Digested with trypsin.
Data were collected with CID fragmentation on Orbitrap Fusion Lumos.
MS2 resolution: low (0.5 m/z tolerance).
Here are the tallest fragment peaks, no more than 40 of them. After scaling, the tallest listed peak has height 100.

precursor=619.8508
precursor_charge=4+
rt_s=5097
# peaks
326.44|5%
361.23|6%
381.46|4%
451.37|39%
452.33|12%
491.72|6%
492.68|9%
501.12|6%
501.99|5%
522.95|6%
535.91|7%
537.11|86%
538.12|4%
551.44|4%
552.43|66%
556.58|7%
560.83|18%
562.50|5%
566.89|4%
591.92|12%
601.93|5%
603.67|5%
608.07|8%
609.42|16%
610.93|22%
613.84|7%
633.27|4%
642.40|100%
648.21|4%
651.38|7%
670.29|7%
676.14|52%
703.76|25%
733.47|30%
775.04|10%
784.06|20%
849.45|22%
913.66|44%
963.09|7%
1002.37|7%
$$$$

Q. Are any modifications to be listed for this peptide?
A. Yes. Modification(s): a TMTpro tag on the N-terminus and a TMTpro tag on K17.

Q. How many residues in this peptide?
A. Peptide length = 17 residues.

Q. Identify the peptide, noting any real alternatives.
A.
* (tmtpro)-ANLLNNEAHAITMQVTK(tmtpro) | 99%

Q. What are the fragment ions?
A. y3^2 at 326.44, y1 at 451.37, y1 isotope at 452.33, y2 at 552.43, y3 at 651.38, b11^2 at 733.47, b12-H2O^2 at 775.04, b12^2 at 784.06, b13^2 at 849.45, b14^2 at 913.66, b15^2 at 963.09

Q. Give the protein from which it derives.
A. ATP-dependent DNA helicase Q1 (RECQL, P46063), residues 576 to 592.

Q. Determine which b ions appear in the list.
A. b11, b12, b13, b14 and b15.

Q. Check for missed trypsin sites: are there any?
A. The peptide contains none.

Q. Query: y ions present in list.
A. y1, y2 and y3.